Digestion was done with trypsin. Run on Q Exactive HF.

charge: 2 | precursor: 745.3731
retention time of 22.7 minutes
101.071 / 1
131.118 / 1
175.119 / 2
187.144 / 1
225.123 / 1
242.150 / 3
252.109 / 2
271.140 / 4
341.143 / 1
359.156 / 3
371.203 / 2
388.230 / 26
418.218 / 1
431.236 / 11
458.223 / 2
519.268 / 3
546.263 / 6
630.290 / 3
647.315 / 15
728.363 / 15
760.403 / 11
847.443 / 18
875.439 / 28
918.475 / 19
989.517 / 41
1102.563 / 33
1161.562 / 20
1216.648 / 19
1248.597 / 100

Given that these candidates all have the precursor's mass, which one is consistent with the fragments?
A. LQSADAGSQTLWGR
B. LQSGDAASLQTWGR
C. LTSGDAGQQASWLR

Option B, LQSGDAASLQTWGR. How many b and y ions does each candidate match? 7 for A, 10 for B and 2 for C.

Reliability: very strong, 99%
Ions assigned:
- 101.07: Q immonium
- 175.12: y1
- 225.12: b2-NH3
- 242.15: b2
- 418.22: y3
- 519.27: y4
- 760.40: y6
- 847.44: y7
- 918.48: y8
- 989.52: y9
- 1161.56: y11
- 1248.60: y12